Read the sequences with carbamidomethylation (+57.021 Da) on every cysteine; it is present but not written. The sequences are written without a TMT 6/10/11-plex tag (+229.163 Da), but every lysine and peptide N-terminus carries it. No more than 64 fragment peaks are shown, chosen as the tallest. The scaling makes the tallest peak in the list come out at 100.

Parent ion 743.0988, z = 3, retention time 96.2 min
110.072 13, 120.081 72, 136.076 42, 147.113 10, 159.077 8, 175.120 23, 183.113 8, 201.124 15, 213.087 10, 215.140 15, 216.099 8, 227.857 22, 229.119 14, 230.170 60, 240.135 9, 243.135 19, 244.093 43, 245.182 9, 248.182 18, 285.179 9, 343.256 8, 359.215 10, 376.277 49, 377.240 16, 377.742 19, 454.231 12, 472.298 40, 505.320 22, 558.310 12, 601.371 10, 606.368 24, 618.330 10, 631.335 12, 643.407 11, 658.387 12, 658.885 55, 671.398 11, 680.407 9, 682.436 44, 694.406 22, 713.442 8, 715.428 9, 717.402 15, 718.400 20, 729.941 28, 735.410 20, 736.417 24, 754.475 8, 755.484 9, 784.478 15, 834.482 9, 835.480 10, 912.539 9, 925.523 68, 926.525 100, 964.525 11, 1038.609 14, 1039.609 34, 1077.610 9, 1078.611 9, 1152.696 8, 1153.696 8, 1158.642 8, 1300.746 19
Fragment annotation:
m/z 376.277: y1 +K
m/z 505.320: y2 +E
m/z 606.368: y3 +T
m/z 735.410: y4 +E
m/z 834.482: y5 +V
m/z 359.215: b1 +E
m/z 472.298: b2 +L
m/z 682.436: b4 +PL
m/z 925.523: b7 +AGD
m/z 1038.609: b8 +L
m/z 717.402: y4-H2O
m/z 926.525: y15-NH3^2+
m/z 244.093: internal AGD
m/z 454.231: internal PLAGD
m/z 230.170: intact tag
m/z 835.480: y5 iso1
Candidate: ELPLAGDLILEVETEK
Estimated confidence: 0.99
Formula: C95[13C]8H173N19[15N]2O32; Backbone bonds with an ion: 10 of 15; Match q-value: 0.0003; From protein: RE37995p (mIF2, Q8MS23); Measured neutral mass: 2226.275 Da; Residues the ladder does not order: P3-L4, A5-D7, I9-E11

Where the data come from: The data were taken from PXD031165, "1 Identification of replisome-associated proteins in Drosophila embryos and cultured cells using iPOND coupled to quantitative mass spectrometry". The sample was prepared from Drosophila melanogaster. Sample details: extract: iPOND streptavidin pull-down of EdU-labelled nascent chromatin; multiplexed conditions: EdU pulse and thymidine chase replicates. The protein sample was treated with trypsin for digestion. Precursors were fragmented using HCD.